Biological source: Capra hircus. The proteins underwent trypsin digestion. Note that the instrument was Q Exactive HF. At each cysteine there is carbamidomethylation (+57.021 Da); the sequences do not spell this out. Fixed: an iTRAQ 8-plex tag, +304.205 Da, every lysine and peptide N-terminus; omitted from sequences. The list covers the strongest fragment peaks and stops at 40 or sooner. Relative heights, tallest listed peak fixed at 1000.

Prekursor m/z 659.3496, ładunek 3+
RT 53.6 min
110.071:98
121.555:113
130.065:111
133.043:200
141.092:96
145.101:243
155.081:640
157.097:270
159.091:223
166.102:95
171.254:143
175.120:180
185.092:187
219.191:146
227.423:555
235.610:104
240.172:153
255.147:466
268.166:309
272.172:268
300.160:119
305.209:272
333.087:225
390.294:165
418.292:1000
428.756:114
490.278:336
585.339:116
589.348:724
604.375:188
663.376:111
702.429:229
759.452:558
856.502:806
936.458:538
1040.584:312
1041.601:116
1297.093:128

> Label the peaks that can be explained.
175.120: y(1), 272.172: y(2), 490.278: y(4), 589.348: y(5), 702.429: y(6), 759.452: y(7), 856.502: y(8), 428.756: y(8)(2+), 1040.584: y(10), 418.292: b(1), 604.375: b(2), 936.458: b(5), 255.147: y(2)-17, 155.081: internal PG, 157.097: internal PS-28, 185.092: internal PS, 268.166: internal PGI, 333.087: internal CGD, 585.339: internal PGIVAF, 133.043: imm C(cam), 159.091: imm W

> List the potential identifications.
IWCGDPSPGIVAFPR (prob. 0.99)

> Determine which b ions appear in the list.
b1, b2 and b5.

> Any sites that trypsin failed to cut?
It has none.